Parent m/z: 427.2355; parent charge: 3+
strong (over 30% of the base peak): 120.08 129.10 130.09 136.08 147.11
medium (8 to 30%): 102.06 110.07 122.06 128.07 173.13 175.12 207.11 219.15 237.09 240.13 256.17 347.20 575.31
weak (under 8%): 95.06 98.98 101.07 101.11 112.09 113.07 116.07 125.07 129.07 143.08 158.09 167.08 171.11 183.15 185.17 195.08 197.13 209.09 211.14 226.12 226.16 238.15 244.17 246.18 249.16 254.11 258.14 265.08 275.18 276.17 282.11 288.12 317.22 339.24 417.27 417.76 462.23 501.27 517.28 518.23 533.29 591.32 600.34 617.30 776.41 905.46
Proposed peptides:
1) VFKEDKTDAVK (near certain, 99%)
Theoretical neutral mass: 1278.6820 Da; Matched intensity: 44%; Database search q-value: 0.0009; Protein: E3 ubiquitin-protein ligase BRE1 (BRE1, Q07457); Location: 189-199; Protein's organism: Saccharomyces cerevisiae; Neutral mass: 1278.685 Da; Order not fixed by the main ion series: V1-F2, D5-K6, T7-D8
Fragment assignments: 101.11 is Imm-K, 102.06 is Imm-E, 120.08 is Imm-F, 129.10 is y1-H2O, 130.09 is y1-NH3, 147.11 is y1, 219.15 is a2, 246.18 is y2, 258.14 is y5-H2O++, 288.12 is internal TDA, 317.22 is y3, 501.27 is internal KEDK, 517.28 is y9++, 533.29 is y5, 776.41 is y7, 905.46 is y8

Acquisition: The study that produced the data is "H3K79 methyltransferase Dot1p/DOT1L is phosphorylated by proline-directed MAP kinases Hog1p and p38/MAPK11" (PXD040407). The origin of the sample is Saccharomyces cerevisiae. The study maps sites on the H3K79 methyltransferase Dot1p that are phosphorylated by the MAP kinase Hog1p, using in vitro kinase assays with dead-kinase controls (Hog1p-K52R, Hog1p-D144A) to rule out co-purified kinases. This entry holds one run: Dot1p purified from a yeast hog1 slt2 double-knockout strain. Sample conditions: material: purified Dot1p protein (gel band). For digestion, trypsin was used. The mass spectrometer used for acquisition was Q Exactive HF.